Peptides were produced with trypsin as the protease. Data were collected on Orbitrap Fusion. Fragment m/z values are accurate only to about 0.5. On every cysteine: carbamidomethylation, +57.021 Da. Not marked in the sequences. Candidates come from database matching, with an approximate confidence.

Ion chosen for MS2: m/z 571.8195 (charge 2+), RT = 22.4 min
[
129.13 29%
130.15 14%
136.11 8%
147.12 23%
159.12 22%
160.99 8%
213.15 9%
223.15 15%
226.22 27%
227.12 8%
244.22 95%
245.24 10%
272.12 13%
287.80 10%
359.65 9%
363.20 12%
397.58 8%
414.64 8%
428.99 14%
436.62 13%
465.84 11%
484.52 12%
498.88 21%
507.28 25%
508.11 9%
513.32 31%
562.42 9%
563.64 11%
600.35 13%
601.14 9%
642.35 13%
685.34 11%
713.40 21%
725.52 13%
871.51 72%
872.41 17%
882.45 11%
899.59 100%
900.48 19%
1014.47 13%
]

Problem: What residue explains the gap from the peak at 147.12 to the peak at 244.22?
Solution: Observed 97.10, residue mass 97.05, matched to proline (P).

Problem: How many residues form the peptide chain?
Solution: Residues: 9.

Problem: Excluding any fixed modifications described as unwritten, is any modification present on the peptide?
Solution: No.

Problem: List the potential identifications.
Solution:
- KRVEEAWPK (prob. 99%)

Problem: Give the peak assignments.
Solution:
mz,ion
899.59,b(7)
244.22,y(2)
871.51,a(7)
513.32,b(4)
129.13,y(1)-H2O
226.22,y(2)-H2O
147.12,y(1)
159.12,Imm-W
498.88,b(8)++ or y(8)-H2O++
713.40,b(6)
900.48,b(7) isotope
1014.47,y(8)
642.35,b(5)
882.45,b(7)-NH3

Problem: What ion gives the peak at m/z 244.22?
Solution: m/z 244.22 is due to y(2), that is, the last 2 residues (PK), charge 1+.

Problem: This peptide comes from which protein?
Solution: glycogen phosphorylase (MSMEG_4915, A0R1Y2), residues 748 to 756.

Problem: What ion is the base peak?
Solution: The signal at m/z 899.59 corresponds to b(7), namely the first 7 residues (KRVEEAW), charge 1+.

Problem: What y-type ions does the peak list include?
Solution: y1, y2 and y8.